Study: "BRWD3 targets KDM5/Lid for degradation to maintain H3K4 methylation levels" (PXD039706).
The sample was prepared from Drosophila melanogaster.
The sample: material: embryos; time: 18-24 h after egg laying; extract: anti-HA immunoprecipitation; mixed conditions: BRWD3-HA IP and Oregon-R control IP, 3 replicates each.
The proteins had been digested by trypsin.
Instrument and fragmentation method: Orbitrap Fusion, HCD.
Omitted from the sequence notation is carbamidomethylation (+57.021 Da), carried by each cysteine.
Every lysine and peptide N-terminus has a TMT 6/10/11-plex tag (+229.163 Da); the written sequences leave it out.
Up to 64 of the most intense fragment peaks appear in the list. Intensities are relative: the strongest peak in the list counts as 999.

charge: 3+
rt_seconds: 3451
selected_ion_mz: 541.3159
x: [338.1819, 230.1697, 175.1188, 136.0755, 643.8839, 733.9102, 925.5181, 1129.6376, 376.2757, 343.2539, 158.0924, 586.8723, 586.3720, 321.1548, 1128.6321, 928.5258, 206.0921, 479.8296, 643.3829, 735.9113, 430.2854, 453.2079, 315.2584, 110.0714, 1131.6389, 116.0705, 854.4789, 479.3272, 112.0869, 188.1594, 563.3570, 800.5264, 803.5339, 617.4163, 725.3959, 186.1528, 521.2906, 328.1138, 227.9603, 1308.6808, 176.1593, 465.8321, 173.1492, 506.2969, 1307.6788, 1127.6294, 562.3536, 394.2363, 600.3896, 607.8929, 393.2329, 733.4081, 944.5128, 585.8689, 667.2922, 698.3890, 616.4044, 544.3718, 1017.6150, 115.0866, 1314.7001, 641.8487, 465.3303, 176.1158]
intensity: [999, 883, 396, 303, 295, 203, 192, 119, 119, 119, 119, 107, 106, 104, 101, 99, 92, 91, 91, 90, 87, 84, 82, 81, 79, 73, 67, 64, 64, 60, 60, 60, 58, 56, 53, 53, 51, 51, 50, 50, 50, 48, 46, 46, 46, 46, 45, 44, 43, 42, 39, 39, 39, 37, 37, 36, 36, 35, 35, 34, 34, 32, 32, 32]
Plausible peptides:
1. LSLGKPDDYR | 0.99
PTMs: only the fixed ones
Formula: C67[13C]8H122N16[15N]2O21
Calculated monoisotopic mass: 1620.9241 Da
Precursor error: +1.1 ppm
Intensity explained: 49%
Backbone bonds with an ion: 7 of 9
Taxon: Drosophila melanogaster
Order not shown by the fragments: L3-G4, P6-D7
Peak labels:
Imm-R-NH3 112.09
Imm-Y 136.08
y1-NH3 158.09
y1 175.12
intact tag 230.17
a1 315.26
y2-NH3 321.15
internal PDD 328.11
y2 338.18
b1 343.25
b2 430.29
y3 453.21
b5++ 479.33
b4 600.39